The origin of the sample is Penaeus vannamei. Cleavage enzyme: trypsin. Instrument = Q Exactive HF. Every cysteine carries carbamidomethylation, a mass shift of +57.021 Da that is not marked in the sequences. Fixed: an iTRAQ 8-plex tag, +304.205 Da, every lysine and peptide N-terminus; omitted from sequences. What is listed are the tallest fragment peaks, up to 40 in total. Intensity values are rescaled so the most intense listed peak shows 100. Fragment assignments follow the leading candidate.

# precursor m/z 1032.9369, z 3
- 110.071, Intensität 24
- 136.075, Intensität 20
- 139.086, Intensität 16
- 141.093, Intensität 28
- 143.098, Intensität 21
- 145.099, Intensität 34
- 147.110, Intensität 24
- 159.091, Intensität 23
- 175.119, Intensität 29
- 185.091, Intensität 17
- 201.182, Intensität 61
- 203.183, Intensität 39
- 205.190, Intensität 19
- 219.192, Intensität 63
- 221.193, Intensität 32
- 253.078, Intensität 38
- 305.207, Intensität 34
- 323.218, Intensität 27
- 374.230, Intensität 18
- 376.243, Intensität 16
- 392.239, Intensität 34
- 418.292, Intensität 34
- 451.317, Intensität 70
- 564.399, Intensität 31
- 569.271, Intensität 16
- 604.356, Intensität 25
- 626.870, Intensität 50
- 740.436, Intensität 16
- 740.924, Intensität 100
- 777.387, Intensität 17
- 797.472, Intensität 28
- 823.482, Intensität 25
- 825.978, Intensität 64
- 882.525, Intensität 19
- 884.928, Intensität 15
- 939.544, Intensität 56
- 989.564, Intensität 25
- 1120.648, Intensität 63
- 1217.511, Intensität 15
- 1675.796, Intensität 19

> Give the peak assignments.
451.32: y1 +K
564.40: y2 +I
823.48: y5 +SGD
1120.65: y8 +PSI
418.29: b1 +L
626.87: b6^2
740.92: b8^2 +ID
797.47: b9^2 +I
825.98: b10^2 +G
882.53: b11^2 +I
939.54: b12^2 +N
185.09: int PS

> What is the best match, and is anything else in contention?
LKTEGDIDIGINVPSISGDIK
Chance of being right: 0.99

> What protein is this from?
Neuroblast differentiation-associated protein AHNAK (C7M84_008332, A0A3R7SSM5), residues 456 to 476 (shared; other genes: 1).